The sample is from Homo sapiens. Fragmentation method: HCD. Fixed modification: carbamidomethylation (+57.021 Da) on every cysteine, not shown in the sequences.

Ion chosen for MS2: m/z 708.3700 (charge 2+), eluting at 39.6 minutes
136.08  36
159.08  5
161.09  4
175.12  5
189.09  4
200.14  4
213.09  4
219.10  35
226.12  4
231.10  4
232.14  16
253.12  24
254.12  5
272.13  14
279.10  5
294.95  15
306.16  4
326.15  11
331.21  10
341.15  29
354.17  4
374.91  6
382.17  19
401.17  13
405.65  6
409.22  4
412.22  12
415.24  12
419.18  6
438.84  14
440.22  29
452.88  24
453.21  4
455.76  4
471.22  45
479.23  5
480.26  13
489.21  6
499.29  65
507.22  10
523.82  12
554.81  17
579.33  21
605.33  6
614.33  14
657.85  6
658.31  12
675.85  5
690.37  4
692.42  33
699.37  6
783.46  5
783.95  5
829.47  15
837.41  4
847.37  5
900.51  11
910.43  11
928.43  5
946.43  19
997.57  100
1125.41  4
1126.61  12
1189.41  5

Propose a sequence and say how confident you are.
TSTEPAHIVASFR - 0.90

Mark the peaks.
  997.57 y9
  499.29 y9++
  692.42 y6
  579.33 y5
  554.81 y10-H2O++
  829.47 y7
  614.33 y11++
  272.13 b3-H2O
  480.26 y4
  401.17 b4-H2O
  415.24 y7++
  1126.61 y10
  900.51 y8
  605.33 y11-H2O++
  657.85 y12++
  699.37 precursor-H2O++
  419.18 b4
  175.12 y1
  159.08 AS internal
  837.41 b8
  306.16 PAH internal
  189.09 b2
  231.10 TE internal
  161.09 a2
  213.09 TE-H2O internal
  409.22 y3

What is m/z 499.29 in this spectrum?
At m/z 499.29: y9++, corresponding to the last 9 residues (PAHIVASFR), charge 2+.

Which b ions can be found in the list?
b2, b4 and b8.

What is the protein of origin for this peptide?
Striatin-4 (STRN4, Q9NRL3), residues 599 to 611.